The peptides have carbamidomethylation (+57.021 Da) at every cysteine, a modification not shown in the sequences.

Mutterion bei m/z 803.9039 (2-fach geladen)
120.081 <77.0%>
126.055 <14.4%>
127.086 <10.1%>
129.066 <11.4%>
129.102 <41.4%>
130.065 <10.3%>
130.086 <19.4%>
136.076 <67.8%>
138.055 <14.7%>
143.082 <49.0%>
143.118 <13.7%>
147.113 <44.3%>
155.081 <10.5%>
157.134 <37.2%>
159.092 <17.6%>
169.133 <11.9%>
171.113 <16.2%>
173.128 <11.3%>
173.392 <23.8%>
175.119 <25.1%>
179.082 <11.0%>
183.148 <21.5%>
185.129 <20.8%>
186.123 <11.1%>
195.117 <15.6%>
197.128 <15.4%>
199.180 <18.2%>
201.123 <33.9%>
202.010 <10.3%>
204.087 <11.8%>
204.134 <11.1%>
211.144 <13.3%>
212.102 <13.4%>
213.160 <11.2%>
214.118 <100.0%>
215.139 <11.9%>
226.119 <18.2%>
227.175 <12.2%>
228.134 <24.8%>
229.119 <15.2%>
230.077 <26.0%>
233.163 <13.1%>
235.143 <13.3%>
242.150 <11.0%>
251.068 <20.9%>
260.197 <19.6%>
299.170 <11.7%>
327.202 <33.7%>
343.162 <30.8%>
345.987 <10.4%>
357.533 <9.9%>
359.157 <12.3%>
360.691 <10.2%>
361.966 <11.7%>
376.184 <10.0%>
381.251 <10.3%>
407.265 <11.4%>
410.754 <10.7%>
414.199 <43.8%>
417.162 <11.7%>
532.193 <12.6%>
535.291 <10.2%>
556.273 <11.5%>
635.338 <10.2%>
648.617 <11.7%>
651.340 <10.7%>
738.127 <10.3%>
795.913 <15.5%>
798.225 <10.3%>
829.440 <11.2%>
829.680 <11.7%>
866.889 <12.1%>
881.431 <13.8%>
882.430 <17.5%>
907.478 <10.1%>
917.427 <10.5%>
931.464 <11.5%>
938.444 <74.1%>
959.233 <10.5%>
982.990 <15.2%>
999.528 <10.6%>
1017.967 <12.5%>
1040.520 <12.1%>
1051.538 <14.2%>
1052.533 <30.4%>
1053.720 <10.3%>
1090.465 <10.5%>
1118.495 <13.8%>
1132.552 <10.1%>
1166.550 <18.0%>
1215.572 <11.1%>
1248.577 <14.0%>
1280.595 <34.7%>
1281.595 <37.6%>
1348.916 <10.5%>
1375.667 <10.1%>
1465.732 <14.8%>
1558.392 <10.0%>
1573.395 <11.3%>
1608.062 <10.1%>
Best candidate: (+43.01)-VAINDIGTEEDFIK
Confidence: 0.85
PTMs: carbamylation on the N-terminus; Elemental formula: C70H111N17O26; Calculated mass: 1605.7886 Da; Share of listed intensity explained: 40%; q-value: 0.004
What each peak is: b2 (214.118), immonium F (120.081), y8 (938.444), b1 (143.082), y1 (147.113), internal-AIND (414.199), y1-18 (129.102), y11 isotope (1281.595), y11 (1280.595), b3 (327.202), internal-IND (343.162), y2 (260.197), y1-17 (130.086), y10 (1166.550), y9 (1051.538), y7 (881.431), internal-AIN (299.170), internal-GTEE (417.162), b5 (556.273), y3 (407.265), a2 (186.123), y5 (651.340), y12-18 (1375.667), internal-DFI (376.184)

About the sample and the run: The sample: organism: human gut microbiota; material: fecal microbes (stool). Protease used: trypsin. Spectra were recorded on Orbitrap Fusion using HCD fragmentation.